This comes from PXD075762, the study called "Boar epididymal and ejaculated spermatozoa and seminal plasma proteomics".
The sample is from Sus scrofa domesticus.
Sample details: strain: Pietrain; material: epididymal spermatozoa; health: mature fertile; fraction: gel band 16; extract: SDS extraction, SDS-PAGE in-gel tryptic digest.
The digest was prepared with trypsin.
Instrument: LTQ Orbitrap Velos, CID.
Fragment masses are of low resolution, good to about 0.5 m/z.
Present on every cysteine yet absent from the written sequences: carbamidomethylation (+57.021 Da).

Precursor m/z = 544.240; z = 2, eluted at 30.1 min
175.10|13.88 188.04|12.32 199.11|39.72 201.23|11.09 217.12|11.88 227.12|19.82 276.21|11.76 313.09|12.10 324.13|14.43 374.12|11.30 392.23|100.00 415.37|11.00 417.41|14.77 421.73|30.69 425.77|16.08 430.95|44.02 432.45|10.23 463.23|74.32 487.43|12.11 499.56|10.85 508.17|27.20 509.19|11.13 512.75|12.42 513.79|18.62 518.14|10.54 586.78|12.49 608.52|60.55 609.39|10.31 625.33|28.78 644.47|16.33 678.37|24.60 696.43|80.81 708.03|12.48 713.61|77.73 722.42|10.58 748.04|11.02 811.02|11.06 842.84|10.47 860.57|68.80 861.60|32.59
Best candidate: GQGPGEVAPEM(ox)
Reliability: 0.65
Neutral mass: 1086.465 Da
Peak annotations: [(374.12, "y3-18"), (392.23, "y3"), (463.23, "y4"), (508.17, "b6-18"), (509.19, "b6-18 isotope"), (625.33, "b7"), (678.37, "b8-18"), (696.43, "b8")]